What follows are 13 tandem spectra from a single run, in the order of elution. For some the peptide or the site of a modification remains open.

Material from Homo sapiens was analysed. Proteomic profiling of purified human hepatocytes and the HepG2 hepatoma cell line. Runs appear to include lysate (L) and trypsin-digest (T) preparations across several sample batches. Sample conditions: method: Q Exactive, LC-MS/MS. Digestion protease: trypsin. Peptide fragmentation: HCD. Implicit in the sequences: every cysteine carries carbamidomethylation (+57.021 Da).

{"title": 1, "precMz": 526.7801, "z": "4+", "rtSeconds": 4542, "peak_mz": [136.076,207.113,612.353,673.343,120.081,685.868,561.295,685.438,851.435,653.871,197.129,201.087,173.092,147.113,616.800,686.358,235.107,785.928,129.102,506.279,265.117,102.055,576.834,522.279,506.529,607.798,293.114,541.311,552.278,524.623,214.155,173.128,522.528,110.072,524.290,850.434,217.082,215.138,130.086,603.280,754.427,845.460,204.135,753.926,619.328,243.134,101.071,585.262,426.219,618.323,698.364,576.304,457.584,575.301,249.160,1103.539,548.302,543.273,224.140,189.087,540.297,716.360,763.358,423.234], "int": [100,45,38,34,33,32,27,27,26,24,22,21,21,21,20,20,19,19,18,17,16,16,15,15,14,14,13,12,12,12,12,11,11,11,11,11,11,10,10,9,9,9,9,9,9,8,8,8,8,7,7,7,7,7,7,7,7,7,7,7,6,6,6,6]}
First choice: QLYESLM(ox)AAHASRDRVIK
Posterior probability: 90%
Could also be: none close
Calculated monoisotopic mass: 2103.0895 Da
Peak assignments: 101.071 a1 | 102.055 E immonium | 110.072 H immonium | 129.102 y1-H2O | 130.086 y1-NH3 | 136.076 Y immonium | 147.113 y1 | 214.155 a2 | 224.140 b2-H2O | 457.584 y12 3+ | 522.279 parent-H2O 4+ | 522.528 parent-NH3 4+ | 524.290 y14 3+ | 524.623 y14 3+ isotope | 541.311 y9 2+ | 576.834 y10 2+ | 603.280 b5-H2O | 612.353 y11 2+ | 653.871 y12-CH4SO 2+ | 685.868 y12 2+ | 716.360 b6-H2O | 753.926 y14-CH4SO 2+ | 754.427 y14-CH4SO 2+ isotope | 785.928 y14 2+

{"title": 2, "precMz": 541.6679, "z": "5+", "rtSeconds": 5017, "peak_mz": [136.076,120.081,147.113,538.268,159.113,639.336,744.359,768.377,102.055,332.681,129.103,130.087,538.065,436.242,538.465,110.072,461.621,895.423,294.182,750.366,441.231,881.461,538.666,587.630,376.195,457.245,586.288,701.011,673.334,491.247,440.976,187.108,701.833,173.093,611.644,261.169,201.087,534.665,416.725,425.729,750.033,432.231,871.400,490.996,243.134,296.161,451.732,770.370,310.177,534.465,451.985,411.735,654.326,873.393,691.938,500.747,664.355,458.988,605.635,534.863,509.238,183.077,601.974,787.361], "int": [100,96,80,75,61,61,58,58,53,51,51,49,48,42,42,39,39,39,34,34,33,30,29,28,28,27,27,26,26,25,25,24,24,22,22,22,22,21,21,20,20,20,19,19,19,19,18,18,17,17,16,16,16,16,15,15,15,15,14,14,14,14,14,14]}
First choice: AARHLDSVLSDHTRNSAEGTEYFK
Posterior probability: 99%
Could also be: none close
Calculated monoisotopic mass: 2703.3001 Da
Peak assignments: 102.055 E immonium | 110.072 H immonium | 120.081 F immonium | 129.103 y1-H2O | 130.087 y1-NH3 | 136.076 Y immonium | 147.113 y1 | 159.113 SV-CO internal | 173.093 AE-CO internal | 183.077 AE-H2O internal | 187.108 SV internal | 201.087 AE internal | 294.182 y2 | 332.681 b6 2+ | 376.195 b7 2+ | 416.725 b8-H2O 2+ | 425.729 b8 2+ | 436.242 b4 | 457.245 y3 | 538.065 parent-H2O 5+ | 538.268 parent-NH3 5+ | 538.465 parent-NH3 5+ isotope | 538.666 parent-NH3 5+ 2nd isotope | 586.288 y4 | 587.630 b16 3+ | 654.326 b18 3+ | 664.355 b6 | 673.334 b19 3+ | 701.833 y12 2+ | 744.359 y6 | 750.033 b21 3+ | 750.366 b21 3+ isotope | 770.370 y13 2+ | 871.400 y15 2+ | 873.393 y7

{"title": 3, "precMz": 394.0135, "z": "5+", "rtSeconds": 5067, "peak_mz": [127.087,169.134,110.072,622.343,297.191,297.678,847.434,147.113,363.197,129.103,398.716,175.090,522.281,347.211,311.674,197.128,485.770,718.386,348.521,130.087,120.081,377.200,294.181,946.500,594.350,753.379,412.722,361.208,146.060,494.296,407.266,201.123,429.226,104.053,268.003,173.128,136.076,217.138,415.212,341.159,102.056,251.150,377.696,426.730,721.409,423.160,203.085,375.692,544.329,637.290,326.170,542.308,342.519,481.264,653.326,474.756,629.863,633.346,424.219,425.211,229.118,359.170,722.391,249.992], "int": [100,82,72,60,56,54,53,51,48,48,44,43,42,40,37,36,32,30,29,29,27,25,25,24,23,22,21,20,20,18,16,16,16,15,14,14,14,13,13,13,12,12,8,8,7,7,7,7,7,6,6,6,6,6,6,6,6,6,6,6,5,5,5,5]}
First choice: AMLSRQHVPVESSHLFK
Posterior probability: 99%
Could also be: none close
Calculated monoisotopic mass: 1965.0255 Da
Peak assignments: 102.056 E immonium | 104.053 M immonium | 110.072 H immonium | 120.081 F immonium | 129.103 y1-H2O | 130.087 y1-NH3 | 147.113 y1 | 175.090 a2 | 203.085 b2 | 294.181 y2 | 326.170 PVE internal | 348.521 y9 3+ | 407.266 y3 | 415.212 y7-H2O 2+ | 424.219 y7 2+ | 522.281 y9 2+ | 544.329 y4 | 718.386 y6 | 847.434 y7 | 946.500 y8

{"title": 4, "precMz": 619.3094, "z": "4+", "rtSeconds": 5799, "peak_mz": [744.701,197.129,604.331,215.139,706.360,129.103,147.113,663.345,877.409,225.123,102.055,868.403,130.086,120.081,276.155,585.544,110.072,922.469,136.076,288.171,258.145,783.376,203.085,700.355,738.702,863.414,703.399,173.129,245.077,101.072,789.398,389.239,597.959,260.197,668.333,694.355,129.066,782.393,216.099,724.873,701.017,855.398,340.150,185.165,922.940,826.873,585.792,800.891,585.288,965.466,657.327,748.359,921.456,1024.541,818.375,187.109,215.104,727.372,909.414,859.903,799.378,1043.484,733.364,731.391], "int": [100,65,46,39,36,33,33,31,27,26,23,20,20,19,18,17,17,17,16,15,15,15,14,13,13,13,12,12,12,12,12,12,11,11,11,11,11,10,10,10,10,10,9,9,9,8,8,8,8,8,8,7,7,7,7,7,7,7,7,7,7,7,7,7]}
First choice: ELDEEGNQRRNLESTVSQIEK
Posterior probability: 90%
Could also be: none close
Calculated monoisotopic mass: 2473.2045 Da
Peak assignments: 101.072 Q immonium | 102.055 a1 | 129.103 y1-H2O | 130.086 y1-NH3 | 147.113 y1 | 187.109 VS internal | 215.139 a2 | 216.099 SQ internal | 225.123 b2-H2O | 245.077 DE internal | 258.145 y2-H2O | 276.155 y2 | 340.150 b3-H2O | 389.239 y3 | 604.331 y5 | 663.345 y17 3+ | 703.399 y6 | 706.360 y18 3+ | 744.701 y19 3+ | 782.393 y20 3+ | 783.376 b13-H2O 2+ | 877.409 b15-H2O 2+ | 1043.484 b18 2+

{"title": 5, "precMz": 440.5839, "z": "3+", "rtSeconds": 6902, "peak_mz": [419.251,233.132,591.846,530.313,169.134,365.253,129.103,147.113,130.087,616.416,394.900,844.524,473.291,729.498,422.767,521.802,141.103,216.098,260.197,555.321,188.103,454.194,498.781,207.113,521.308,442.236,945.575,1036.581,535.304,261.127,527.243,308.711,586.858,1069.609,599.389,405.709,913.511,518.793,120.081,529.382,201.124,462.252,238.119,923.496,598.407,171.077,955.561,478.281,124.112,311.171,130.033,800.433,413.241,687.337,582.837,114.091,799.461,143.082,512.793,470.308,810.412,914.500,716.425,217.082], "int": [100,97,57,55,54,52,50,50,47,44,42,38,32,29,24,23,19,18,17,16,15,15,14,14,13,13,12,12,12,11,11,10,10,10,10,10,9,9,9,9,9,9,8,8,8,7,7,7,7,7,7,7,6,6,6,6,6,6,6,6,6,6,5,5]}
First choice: M(ox)INTDLSRILK
Posterior probability: 99%
Could also be: none close
Calculated monoisotopic mass: 1318.7279 Da
Peak assignments: 129.103 y1-H2O | 130.087 y1-NH3 | 147.113 y1 | 188.103 NT-CO internal | 201.124 LS internal | 216.098 NT internal | 217.082 TD internal | 233.132 a2 | 260.197 y2 | 261.127 b2 | 308.711 y5 2+ | 311.171 b3-CH4SO | 365.253 y6 2+ | 419.251 parent-CH4SO 3+ | 422.767 y7 2+ | 470.308 LSRI internal | 473.291 y8 2+ | 521.308 y9-H2O 2+ | 521.802 y9-NH3 2+ | 527.243 b5-CH4SO | 529.382 y4 | 530.313 y9 2+ | 586.858 y10 2+ | 598.407 y5-H2O | 599.389 y5-NH3 | 616.416 y5 | 729.498 y6 | 844.524 y7 | 945.575 y8

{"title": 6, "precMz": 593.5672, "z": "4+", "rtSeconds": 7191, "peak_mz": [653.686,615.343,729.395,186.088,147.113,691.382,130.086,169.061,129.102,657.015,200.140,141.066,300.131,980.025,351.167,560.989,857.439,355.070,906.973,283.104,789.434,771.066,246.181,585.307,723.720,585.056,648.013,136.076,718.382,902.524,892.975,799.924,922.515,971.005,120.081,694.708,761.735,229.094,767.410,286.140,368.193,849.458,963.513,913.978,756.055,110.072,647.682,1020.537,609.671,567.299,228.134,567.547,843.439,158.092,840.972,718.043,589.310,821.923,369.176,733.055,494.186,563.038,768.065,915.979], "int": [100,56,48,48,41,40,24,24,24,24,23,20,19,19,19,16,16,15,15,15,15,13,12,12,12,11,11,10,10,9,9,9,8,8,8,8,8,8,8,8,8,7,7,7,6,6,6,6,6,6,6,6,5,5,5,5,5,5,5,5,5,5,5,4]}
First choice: ANNIDYTVHSVRRALENTAVK
Posterior probability: 90%
Could also be: none close
Calculated monoisotopic mass: 2370.2404 Da
Peak assignments: 110.072 H immonium | 129.102 y1-H2O | 130.086 y1-NH3 | 136.076 Y immonium | 147.113 y1 | 158.092 a2 | 169.061 b2-NH3 | 186.088 b2 | 200.140 NI-CO internal | 228.134 NI internal | 229.094 NN internal | 246.181 y2 | 283.104 b3-NH3 | 300.131 b3 | 560.989 y15 3+ | 589.310 parent-NH3 4+ | 615.343 y16 3+ | 653.686 y17 3+ | 691.382 y18 3+ | 729.395 y19 3+ | 767.410 y20 3+ | 840.972 y15 2+ | 922.515 y16 2+ | 980.025 y17 2+

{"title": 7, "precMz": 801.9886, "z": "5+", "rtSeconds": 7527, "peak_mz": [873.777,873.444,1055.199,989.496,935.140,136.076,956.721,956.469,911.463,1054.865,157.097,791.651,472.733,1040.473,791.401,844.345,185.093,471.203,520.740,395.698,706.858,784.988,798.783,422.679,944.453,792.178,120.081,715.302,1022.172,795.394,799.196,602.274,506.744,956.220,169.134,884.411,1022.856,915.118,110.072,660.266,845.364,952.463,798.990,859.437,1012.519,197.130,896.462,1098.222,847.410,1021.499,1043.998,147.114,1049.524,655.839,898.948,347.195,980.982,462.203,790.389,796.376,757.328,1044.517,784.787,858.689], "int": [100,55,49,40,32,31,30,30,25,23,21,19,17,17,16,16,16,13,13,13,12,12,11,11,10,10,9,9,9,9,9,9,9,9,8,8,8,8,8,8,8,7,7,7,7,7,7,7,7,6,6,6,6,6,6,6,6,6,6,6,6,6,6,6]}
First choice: SPTEYHEPVYANPFYRPTTPQRETVTPGPNFQER
Posterior probability: 90%
Could also be: none close
Calculated monoisotopic mass: 4004.9082 Da
Peak assignments: 110.072 H immonium | 120.081 F immonium | 136.076 Y immonium | 157.097 a2 | 169.134 PV-CO internal | 185.093 b2 | 197.130 PV internal | 395.698 y6 2+ | 422.679 b7 2+ | 462.203 b8-H2O 2+ | 471.203 b8 2+ | 472.733 y8 2+ | 520.740 b9 2+ | 602.274 b10 2+ | 715.302 b6 | 790.389 y6 | 844.345 b7 | 847.410 y7 | 873.444 y22 3+ | 873.777 y22 3+ isotope | 911.463 y23 3+ | 935.140 y24 3+ | 944.453 y8 | 989.496 y25 3+ | 1021.499 b26 3+ | 1040.473 b9 | 1054.865 y27 3+ | 1055.199 y27 3+ isotope

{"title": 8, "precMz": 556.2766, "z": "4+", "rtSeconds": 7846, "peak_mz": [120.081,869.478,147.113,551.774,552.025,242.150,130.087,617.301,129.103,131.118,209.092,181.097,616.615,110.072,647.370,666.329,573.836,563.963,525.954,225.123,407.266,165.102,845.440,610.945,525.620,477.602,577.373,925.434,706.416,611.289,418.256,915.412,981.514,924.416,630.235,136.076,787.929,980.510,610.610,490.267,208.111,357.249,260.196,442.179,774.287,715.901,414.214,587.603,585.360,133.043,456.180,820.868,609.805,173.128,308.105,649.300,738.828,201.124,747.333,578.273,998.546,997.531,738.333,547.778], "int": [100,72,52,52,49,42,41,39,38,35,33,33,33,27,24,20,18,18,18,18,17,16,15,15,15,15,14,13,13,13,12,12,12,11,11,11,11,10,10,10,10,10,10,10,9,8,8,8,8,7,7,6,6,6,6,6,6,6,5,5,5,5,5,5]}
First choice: QPFCDGSHFFQRTGLSPLK
Posterior probability: 99%
Could also be: none close
Calculated monoisotopic mass: 2221.0739 Da
Peak assignments: 110.072 H immonium | 120.081 F immonium | 129.103 y1-H2O | 130.087 y1-NH3 | 133.043 C(cam) immonium | 147.113 y1 | 173.128 LS-CO internal | 201.124 LS internal | 208.111 b2-H2O | 209.092 b2-NH3 | 260.196 y2 | 308.105 FC internal | 357.249 y3 | 456.180 b8-H2O 2+ | 477.602 y12 3+ | 525.620 y14 3+ | 525.954 y14 3+ isotope | 551.774 parent-H2O 4+ | 552.025 parent-NH3 4+ | 563.963 y15 3+ | 573.836 y10 2+ | 617.301 y16 3+ | 630.235 b5-H2O | 647.370 y11 2+ | 666.329 y17 3+ | 715.901 y12 2+ | 774.287 b7-H2O | 787.929 y14 2+ | 845.440 y15 2+ | 924.416 b16-H2O 2+

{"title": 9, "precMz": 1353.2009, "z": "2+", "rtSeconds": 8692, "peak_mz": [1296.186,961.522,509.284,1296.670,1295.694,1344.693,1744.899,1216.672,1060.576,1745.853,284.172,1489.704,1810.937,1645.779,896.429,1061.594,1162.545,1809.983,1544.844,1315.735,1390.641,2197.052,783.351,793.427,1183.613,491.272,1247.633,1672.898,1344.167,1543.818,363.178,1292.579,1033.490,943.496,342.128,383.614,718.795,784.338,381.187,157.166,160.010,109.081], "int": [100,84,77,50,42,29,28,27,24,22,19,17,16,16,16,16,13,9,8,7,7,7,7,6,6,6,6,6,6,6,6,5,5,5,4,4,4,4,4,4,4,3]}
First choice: DPEIQEALHEEVVGVVPAGQVPQHK
Posterior probability: 99%
Could also be: none close
Calculated monoisotopic mass: 2704.3820 Da
Peak assignments: 284.172 y2 | 342.128 b3 | 363.178 PQH internal | 491.272 y4-H2O | 509.284 y4 | 783.351 b7 | 793.427 y7 | 896.429 b8 | 961.522 y9 | 1033.490 b9 | 1060.576 y10 | 1162.545 b10 | 1216.672 y12 | 1295.694 y24 2+ | 1296.186 y24 2+ isotope | 1315.735 y13 | 1344.167 parent-H2O 2+ | 1344.693 parent-NH3 2+ | 1390.641 b12 | 1489.704 b13 | 1645.779 b15 | 1672.898 y16 | 1744.899 b16 | 1809.983 y17

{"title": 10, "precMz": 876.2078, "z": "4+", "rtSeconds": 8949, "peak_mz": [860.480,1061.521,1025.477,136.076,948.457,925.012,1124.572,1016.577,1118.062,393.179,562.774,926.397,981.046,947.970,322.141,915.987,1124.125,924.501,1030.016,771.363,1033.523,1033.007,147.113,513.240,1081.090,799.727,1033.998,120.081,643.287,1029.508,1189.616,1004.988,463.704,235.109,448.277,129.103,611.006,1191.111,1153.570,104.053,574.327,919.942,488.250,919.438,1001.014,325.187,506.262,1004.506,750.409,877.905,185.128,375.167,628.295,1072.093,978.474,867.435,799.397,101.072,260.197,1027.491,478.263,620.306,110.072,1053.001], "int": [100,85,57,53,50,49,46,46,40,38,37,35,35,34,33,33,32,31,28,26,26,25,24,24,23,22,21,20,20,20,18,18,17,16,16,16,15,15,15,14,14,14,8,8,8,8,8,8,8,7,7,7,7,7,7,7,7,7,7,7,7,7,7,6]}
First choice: (ac)-M(ox)ERPAPGEVVMSQAIQPAHATARGELSAGQLLK
Posterior probability: 90%
Could also be: none close
Calculated monoisotopic mass: 3500.7868 Da
Peak assignments: 101.072 Q immonium | 104.053 M immonium | 110.072 H immonium | 129.103 y1-H2O | 147.113 y1 | 185.128 AI internal | 260.197 y2 | 322.141 b5 2+ | 463.704 b8 2+ | 513.240 b9 2+ | 562.774 b10 2+ | 628.295 b11 2+ | 643.287 b5 | 771.363 b14 2+ | 860.480 y17 2+ | 915.987 y18-NH3 2+ | 924.501 y18 2+ | 926.397 b8 | 981.046 y19 2+ | 1016.577 y20 2+ | 1025.477 b9 | 1072.093 y21-NH3 2+ | 1124.125 y22 2+ | 1189.616 y23 2+

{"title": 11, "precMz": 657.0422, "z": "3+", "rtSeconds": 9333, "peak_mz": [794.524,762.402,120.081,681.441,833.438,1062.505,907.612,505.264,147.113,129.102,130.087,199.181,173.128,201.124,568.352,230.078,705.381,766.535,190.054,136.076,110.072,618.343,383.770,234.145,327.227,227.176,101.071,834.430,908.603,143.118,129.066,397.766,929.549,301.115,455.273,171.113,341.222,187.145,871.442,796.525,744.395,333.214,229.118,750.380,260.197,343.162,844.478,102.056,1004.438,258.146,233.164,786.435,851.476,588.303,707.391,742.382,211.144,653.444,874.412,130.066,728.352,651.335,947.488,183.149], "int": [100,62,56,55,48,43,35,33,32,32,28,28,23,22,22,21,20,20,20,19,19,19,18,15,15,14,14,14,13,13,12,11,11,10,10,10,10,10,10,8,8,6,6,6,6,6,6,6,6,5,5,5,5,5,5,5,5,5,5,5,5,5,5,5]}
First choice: GLQRLLLIN(deam)NAGSLGDVSK
Posterior probability: 50%
Could also be: GLQRLLLINN(deam)AGSLGDVSK (45%)
Same sequence; the site is what is uncertain.
Peak assignments under the best match: 101.071 Q immonium | 129.066 AG internal | 129.102 y1-H2O | 130.087 y1-NH3 | 143.118 a2 | 147.113 y1 | 171.113 b2 | 173.128 SL-CO internal | 199.181 LL-CO internal | 201.124 SL internal | 227.176 LL internal | 229.118 IN(deam) internal | 230.078 N(deam)N internal | 234.145 y2 | 258.146 GSL internal | 301.115 N(deam)NA internal | 333.214 y3 | 341.222 b6 2+ | 343.162 IN(deam)N internal | 397.766 b7 2+ | 455.273 b4 | 505.264 y5 | 568.352 b5 | 588.303 y12 2+ | 618.343 y6 | 653.444 a6 | 681.441 b6 | 705.381 y7 | 744.395 y8-H2O | 762.402 y8 | 766.535 a7 | 794.524 b7 | 833.438 y9 | 907.612 b8 | 947.488 y10 | 1062.505 y11

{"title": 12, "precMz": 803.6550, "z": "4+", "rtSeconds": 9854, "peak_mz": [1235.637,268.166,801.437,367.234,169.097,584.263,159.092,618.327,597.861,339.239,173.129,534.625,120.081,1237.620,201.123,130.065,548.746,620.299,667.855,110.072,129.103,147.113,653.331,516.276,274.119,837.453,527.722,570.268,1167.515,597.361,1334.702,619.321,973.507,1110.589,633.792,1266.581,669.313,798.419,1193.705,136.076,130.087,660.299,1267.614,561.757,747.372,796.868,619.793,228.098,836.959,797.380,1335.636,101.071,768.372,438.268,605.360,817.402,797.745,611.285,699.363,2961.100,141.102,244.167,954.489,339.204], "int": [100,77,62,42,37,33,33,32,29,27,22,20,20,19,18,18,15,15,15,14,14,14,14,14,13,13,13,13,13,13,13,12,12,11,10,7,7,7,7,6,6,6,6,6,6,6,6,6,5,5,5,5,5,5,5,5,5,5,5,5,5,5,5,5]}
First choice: IN(deam)NAHTIGCNAVSWAPAVVPGSLIDHPSGQK
Posterior probability: 55%
Could also be: INN(deam)AHTIGCNAVSWAPAVVPGSLIDHPSGQK (25%); INNAHTIGCN(deam)AVSWAPAVVPGSLIDHPSGQK (5%)
Same sequence; the site is what is uncertain.
Peak assignments under the best match: 101.071 Q immonium | 110.072 H immonium | 129.103 y1-H2O | 130.087 y1-NH3 | 141.102 AP-CO internal | 147.113 y1 | 159.092 W immonium | 169.097 AP internal | 201.123 a2 | 268.166 PAV internal | 274.119 SW internal | 339.204 APAV internal | 367.234 PAVV internal | 516.276 y5 | 534.625 y16 3+ | 548.746 b10 2+ | 584.263 b11 2+ | 618.327 y12 2+ | 633.792 b12 2+ | 653.331 y6 | 667.855 y13 2+ | 747.372 b7-H2O | 768.372 y7 | 796.868 b15-H2O 2+ | 801.437 y16 2+ | 836.959 y17 2+ | 973.507 y19 2+ | 1167.515 b11 | 1235.637 y12 | 1266.581 b12 | 1334.702 y13

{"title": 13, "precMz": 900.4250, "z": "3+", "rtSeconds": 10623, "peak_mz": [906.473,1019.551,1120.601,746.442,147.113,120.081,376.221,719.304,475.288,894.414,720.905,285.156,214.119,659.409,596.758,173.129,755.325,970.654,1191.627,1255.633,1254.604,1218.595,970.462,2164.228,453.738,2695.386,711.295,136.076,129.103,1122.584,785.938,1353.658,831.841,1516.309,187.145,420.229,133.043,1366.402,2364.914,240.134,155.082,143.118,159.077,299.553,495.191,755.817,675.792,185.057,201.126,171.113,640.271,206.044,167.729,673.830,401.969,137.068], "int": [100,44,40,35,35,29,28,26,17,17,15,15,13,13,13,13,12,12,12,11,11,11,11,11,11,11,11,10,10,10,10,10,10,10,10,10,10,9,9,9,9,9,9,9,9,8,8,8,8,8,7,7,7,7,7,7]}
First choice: ASANM(ox)DLMRADMGGAATICSAIVSAAK
Posterior probability: 45%
Could also be: ASANMDLM(ox)RADMGGAATICSAIVSAAK (45%)
Same sequence; the site is what is uncertain.
Peak assignments under the best match: 129.103 y1-H2O | 133.043 C(cam) immonium | 147.113 y1 | 159.077 b2 | 201.126 y2-NH3 | 376.221 y4 | 453.738 y9 2+ | 475.288 y5 | 596.758 b11 2+ | 659.409 y7 | 719.304 b7 | 746.442 y8 | 906.473 y9 | 1019.551 y10 | 1120.601 y11